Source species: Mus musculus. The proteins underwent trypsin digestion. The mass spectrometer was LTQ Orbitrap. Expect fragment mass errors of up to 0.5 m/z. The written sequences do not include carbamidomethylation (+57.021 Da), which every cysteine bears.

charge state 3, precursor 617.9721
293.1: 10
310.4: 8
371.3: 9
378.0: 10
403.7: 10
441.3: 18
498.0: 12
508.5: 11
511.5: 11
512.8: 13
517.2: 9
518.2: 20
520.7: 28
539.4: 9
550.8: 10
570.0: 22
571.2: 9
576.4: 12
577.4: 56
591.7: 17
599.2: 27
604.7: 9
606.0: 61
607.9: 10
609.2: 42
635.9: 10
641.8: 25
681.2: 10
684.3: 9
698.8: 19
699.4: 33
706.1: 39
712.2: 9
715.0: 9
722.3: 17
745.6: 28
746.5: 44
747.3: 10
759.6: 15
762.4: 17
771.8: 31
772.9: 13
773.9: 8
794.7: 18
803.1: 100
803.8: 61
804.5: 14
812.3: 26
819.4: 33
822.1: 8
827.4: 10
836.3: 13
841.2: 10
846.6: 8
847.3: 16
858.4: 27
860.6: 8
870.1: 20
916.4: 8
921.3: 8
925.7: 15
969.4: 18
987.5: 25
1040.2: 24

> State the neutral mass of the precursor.
Neutral mass = 3 × (m/z − 1.00728) = 1850.894 Da.

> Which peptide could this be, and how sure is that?
  YVHPLTEEAIEEMER[Label:13C(6)] (prob. 0.99)

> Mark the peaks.
577.4 is b(10)²⁺; 706.1 is b(12)²⁺; 699.4 is y(5); 771.8 is b(13)²⁺; 520.7 is b(9)²⁺; 812.3 is y(6); 641.8 is b(11)²⁺; 570.0 is y(4); 441.3 is y(3); 969.4 is b(8); 681.2 is y(5)-H2O; 293.1 is y(2)-NH3; 310.4 is y(2)

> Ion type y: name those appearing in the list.
y2, y3, y4, y5 and y6.

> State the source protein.
Ferrochelatase, mitochondrial (Fech, P22315), residues 164 to 178.

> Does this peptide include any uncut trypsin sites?
Missed cleavages: none.

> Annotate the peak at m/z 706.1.
m/z 706.1 = b(12)²⁺; the first 12 residues (YVHPLTEEAIEE), charge 2+.